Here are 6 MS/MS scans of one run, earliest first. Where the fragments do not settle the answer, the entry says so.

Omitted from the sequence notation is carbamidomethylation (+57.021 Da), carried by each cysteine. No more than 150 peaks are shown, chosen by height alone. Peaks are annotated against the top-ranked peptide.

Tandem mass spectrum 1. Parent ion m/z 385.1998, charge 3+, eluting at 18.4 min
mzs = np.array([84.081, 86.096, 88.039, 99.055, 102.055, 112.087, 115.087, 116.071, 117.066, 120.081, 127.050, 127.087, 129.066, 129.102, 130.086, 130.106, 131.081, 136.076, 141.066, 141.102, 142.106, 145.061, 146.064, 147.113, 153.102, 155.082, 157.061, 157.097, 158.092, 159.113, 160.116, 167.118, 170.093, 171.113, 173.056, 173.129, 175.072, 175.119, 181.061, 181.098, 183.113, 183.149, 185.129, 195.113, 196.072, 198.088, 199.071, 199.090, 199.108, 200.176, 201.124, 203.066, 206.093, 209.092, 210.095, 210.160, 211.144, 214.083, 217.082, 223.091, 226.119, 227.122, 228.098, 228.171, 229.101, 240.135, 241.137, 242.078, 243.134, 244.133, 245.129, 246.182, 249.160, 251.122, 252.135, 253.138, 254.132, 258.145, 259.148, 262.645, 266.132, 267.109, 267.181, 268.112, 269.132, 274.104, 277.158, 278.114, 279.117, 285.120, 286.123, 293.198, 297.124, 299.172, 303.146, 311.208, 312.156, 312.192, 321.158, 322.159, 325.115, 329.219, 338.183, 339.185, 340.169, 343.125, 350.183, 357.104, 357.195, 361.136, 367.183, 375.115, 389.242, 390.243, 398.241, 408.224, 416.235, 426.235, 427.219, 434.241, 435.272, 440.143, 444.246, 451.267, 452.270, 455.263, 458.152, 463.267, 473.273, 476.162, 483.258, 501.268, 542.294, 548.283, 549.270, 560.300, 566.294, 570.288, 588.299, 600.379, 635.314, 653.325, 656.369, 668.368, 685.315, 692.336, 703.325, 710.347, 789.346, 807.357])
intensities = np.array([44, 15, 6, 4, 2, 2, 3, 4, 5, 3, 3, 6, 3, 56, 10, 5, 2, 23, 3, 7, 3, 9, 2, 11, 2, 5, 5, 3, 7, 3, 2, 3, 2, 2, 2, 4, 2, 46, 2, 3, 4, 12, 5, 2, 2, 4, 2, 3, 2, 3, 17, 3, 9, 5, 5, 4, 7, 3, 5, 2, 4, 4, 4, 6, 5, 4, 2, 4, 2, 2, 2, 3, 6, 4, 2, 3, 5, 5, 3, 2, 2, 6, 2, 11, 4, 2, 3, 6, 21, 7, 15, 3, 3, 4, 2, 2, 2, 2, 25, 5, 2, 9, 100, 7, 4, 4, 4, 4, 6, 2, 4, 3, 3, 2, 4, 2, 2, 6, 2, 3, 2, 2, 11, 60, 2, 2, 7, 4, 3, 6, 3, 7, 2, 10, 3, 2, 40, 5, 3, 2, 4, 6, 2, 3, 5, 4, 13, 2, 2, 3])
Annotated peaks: -
Candidates, best first: unidentified

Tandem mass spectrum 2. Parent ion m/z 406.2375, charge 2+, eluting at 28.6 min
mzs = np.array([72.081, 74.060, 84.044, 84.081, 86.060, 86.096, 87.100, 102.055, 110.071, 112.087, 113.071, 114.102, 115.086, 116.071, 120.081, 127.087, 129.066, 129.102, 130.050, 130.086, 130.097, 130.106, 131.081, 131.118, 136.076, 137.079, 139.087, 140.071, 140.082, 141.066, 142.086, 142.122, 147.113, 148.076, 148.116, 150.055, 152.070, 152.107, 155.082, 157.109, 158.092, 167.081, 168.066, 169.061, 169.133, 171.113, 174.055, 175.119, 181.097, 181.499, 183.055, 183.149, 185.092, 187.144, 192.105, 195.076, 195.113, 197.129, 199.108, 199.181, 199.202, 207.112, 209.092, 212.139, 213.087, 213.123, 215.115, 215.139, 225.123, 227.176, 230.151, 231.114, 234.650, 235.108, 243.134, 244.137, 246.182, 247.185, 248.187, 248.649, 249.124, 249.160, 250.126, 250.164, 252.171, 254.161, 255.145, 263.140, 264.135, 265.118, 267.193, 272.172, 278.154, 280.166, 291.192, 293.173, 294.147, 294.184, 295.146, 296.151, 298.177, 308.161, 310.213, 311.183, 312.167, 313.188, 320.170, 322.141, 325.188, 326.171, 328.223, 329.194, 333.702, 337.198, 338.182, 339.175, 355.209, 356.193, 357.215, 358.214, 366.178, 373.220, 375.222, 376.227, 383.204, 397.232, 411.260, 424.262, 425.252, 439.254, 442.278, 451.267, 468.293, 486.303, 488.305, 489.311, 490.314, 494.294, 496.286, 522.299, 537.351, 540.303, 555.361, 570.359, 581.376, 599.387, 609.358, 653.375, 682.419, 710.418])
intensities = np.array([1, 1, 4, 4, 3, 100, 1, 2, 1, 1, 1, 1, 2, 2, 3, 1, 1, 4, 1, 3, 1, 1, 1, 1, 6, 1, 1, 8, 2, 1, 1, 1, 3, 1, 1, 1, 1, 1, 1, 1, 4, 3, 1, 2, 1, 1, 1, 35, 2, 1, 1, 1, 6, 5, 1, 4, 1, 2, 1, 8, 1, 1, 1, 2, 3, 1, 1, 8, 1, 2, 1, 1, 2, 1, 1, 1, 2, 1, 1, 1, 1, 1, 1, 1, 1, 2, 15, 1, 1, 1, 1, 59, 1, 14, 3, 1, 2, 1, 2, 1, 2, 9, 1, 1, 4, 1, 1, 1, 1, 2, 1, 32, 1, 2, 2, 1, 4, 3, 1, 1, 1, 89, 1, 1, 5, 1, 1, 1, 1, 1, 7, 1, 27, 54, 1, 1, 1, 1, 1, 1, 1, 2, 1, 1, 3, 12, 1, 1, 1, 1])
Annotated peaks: -
Candidates, best first: unidentified

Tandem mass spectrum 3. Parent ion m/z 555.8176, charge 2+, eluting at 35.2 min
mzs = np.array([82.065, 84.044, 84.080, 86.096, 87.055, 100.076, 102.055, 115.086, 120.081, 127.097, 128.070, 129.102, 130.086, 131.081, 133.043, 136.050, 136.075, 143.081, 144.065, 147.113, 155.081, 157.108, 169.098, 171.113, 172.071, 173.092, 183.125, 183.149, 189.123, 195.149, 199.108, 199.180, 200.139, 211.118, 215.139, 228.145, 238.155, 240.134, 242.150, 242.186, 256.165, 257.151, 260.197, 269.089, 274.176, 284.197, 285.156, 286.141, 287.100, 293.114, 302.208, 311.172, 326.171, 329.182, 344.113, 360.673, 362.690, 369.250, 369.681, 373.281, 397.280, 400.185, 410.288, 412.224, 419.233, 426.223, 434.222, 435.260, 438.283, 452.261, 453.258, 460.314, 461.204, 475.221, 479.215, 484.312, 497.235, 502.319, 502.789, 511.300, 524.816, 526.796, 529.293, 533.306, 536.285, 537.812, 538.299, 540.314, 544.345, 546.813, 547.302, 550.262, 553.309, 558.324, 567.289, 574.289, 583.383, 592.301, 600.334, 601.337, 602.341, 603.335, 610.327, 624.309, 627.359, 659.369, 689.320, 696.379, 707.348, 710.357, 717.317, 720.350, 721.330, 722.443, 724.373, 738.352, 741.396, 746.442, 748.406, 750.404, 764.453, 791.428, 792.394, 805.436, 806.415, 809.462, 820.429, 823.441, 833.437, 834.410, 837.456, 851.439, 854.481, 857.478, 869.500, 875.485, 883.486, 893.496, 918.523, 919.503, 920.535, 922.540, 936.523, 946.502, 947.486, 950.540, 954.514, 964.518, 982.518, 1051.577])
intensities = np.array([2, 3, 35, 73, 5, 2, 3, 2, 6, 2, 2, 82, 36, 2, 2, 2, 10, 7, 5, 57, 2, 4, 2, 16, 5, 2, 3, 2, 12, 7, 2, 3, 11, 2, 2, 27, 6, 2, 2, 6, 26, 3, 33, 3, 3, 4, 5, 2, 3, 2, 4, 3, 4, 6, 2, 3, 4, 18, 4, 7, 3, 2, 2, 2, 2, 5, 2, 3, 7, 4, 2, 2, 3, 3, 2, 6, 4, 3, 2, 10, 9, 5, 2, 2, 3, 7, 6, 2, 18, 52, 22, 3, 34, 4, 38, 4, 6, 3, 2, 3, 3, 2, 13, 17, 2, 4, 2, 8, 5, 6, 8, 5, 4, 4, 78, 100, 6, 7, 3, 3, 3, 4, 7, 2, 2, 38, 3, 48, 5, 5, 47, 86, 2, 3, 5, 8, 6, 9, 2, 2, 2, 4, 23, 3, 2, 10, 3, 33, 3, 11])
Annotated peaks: 147.113 is y1 +K; 260.197 is y2 +L; 373.281 is y3 +L; 603.335 is y5 +DD; 738.352 is b6; 369.681 is b6 2+; 851.439 is b7 +L; 426.223 is b7 2+; 964.518 is b8 +L; 129.102 is y1-H2O; 130.086 is y1-NH3; 242.186 is y2-H2O; 412.224 is y7-H2O 2+; 936.523 is y8-H2O; 721.330 is b6-NH3; 360.673 is b6-H2O 2+; 834.410 is b7-NH3; 946.502 is b8-H2O; 947.486 is b8-NH3; 710.357 is a6; 823.441 is a7; 546.813 is parent-H2O 2+; 547.302 is parent-NH3 2+; 84.080 is Imm-K-NH3; 86.096 is Imm-L/I
Candidates, best first: {"RLHTDDLLK": "45%"}

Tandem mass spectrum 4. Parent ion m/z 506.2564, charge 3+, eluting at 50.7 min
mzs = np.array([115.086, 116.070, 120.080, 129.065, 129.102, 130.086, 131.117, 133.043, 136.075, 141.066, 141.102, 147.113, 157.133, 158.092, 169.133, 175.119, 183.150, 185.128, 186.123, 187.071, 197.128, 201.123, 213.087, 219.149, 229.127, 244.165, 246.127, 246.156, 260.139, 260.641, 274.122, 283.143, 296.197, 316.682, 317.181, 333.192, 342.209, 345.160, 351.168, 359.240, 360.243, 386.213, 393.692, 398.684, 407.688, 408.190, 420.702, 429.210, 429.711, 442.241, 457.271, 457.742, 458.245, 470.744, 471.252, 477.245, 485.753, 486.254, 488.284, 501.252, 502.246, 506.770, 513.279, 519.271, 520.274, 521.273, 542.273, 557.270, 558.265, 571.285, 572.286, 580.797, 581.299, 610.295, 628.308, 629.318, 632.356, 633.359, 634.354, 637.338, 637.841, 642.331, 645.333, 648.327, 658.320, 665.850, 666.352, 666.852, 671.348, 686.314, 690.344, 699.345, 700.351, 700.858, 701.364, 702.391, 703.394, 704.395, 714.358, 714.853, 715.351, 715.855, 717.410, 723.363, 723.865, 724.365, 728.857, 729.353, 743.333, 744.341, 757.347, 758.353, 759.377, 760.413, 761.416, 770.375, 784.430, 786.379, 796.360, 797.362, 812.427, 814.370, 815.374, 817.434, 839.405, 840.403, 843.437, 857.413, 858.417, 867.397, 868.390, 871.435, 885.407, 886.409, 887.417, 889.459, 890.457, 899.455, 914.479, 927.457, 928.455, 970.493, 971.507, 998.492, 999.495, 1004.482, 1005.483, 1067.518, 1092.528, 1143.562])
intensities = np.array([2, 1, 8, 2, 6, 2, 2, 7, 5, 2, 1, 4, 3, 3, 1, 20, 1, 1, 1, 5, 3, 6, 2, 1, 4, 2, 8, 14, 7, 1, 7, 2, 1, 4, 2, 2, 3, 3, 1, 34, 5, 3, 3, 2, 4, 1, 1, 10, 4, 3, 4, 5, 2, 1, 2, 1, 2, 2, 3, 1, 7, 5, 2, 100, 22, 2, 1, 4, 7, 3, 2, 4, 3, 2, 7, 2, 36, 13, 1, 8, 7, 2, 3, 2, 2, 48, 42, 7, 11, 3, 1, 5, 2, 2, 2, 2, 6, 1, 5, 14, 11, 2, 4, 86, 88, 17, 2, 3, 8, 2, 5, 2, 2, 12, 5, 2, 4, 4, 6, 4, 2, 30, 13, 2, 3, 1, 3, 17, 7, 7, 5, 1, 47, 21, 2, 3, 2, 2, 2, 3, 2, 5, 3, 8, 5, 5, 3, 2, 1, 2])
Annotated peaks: -
Candidates, best first: none found

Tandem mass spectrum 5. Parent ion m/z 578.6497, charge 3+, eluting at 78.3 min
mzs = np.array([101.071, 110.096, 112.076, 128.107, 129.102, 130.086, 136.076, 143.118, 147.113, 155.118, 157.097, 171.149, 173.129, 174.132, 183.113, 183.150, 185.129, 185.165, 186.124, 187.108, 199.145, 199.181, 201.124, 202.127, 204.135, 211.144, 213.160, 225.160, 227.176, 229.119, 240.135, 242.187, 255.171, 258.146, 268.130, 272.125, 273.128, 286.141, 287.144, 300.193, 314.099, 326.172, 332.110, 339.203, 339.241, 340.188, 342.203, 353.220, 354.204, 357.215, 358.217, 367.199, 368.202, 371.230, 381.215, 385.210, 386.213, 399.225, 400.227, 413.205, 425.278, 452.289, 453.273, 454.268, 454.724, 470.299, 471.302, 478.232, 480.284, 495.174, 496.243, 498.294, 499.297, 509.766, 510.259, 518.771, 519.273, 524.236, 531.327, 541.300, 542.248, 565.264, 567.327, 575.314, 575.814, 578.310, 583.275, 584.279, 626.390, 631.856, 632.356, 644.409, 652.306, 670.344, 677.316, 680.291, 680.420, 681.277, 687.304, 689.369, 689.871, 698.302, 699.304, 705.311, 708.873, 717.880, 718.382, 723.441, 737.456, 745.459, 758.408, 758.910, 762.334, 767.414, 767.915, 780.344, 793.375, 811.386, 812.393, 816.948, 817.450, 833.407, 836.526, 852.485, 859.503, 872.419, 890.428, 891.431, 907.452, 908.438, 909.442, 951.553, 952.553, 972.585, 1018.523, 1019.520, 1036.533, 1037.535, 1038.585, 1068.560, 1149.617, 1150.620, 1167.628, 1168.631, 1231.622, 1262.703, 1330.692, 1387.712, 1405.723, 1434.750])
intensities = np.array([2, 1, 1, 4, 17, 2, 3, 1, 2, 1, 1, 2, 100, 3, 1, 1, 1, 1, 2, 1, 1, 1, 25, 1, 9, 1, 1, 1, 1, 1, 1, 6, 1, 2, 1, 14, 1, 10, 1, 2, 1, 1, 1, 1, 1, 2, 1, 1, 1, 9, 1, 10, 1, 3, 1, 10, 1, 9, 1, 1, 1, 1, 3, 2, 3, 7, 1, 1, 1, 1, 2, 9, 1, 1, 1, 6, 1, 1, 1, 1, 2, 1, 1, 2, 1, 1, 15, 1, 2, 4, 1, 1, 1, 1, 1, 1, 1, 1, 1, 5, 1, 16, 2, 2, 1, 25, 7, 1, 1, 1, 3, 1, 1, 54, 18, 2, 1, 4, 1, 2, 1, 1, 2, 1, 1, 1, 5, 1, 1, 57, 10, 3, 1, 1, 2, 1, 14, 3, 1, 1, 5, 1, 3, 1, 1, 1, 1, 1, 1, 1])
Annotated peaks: -
Candidates, best first: unassigned

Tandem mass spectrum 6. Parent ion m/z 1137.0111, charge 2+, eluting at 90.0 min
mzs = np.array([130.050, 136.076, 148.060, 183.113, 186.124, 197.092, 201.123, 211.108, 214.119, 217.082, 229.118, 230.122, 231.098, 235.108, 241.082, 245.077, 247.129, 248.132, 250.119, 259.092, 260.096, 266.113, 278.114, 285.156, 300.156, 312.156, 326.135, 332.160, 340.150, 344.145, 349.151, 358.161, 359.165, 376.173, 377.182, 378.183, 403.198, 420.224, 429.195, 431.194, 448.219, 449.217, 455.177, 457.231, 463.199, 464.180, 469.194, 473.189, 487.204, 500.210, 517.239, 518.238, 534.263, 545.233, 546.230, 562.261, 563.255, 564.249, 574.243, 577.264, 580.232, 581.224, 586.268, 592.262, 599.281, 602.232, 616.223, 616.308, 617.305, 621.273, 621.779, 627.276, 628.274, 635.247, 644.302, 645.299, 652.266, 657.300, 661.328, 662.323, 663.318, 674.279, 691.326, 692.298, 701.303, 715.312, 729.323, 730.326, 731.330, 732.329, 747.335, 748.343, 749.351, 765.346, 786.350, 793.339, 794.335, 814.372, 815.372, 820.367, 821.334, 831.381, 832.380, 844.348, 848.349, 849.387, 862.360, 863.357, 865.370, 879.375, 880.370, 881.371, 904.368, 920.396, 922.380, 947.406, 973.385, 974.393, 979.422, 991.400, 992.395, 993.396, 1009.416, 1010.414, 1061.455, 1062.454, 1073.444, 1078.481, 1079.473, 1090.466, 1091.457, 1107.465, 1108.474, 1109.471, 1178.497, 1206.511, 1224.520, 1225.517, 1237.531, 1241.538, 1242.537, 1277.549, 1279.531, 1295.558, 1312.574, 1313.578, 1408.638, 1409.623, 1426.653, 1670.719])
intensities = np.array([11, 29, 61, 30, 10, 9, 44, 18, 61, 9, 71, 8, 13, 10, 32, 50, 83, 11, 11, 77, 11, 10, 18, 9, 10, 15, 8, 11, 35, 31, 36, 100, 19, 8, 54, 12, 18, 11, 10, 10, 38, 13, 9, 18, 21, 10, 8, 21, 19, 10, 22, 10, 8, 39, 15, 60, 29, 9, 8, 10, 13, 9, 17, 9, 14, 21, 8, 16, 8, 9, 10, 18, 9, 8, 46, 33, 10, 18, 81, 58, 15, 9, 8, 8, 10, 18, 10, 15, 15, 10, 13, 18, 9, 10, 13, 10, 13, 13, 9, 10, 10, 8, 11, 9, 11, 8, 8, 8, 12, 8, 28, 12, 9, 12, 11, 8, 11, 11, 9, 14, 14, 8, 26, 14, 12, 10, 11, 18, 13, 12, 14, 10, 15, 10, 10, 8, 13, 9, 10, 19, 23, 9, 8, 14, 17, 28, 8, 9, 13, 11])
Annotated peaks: -
Candidates, best first: no peptide assigned

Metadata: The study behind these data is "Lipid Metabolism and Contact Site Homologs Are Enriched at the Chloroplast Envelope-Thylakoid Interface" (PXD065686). Source species: Lathyrus oleraceus. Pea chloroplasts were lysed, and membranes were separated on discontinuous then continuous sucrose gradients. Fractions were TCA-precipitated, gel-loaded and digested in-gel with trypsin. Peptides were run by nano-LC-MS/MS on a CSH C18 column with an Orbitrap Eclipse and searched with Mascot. Conditions of this sample: material: chloroplast membrane fraction; extract: sucrose gradient membrane fraction, in-gel tryptic digest. Digested with trypsin. Source instrument: Orbitrap Eclipse.